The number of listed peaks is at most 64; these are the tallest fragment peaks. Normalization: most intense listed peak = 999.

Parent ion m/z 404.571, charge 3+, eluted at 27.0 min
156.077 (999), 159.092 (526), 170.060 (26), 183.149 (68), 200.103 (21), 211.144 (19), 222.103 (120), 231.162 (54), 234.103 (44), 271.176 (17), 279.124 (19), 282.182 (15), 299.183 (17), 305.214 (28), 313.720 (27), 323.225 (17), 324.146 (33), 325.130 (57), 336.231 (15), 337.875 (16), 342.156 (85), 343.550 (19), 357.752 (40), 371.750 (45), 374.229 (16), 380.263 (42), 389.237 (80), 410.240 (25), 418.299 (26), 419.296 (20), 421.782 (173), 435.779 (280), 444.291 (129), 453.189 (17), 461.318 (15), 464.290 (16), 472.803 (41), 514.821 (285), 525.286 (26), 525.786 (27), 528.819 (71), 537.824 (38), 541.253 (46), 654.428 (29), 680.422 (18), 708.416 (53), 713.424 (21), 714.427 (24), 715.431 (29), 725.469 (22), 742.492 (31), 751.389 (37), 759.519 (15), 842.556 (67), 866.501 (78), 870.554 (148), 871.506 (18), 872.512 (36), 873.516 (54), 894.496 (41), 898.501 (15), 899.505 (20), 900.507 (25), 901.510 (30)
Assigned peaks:
  156.077 y1
  159.092 Imm-W
  183.149 PI-CO internal
  200.103 AQ internal
  211.144 PI internal
  231.162 b1^2+
  271.176 b2-NH3^2+
  282.182 PIA internal
  305.214 intact tag
  324.146 y2-H2O
  336.231 b3^2+
  342.156 y2
  371.750 b4^2+
  410.240 PIAQ internal
  435.779 b5^2+
  453.189 y3-NH3
  461.318 b1
  528.819 b6^2+
  541.253 y4
  654.428 b3-NH3
  725.469 b4-NH3
  742.492 b4
  751.389 y6
  842.556 a5
  870.554 b5
Rank 1: [TMTpro]-RPIAQWH [good]
Mods: a TMTpro tag on the N-terminus
Theoretical neutral mass: 1210.6896 Da
Share of listed intensity explained: 60%
Measured neutral mass: 1210.691 Da
Order not fixed by the main ion series: P2-I3

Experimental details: Taxonomy: Mus musculus. Sample conditions: extract: streptavidin-enriched biotinylated proteins; fraction: fraction 10. Proteolysis was carried out with trypsin. The experiment used HCD for fragmentation.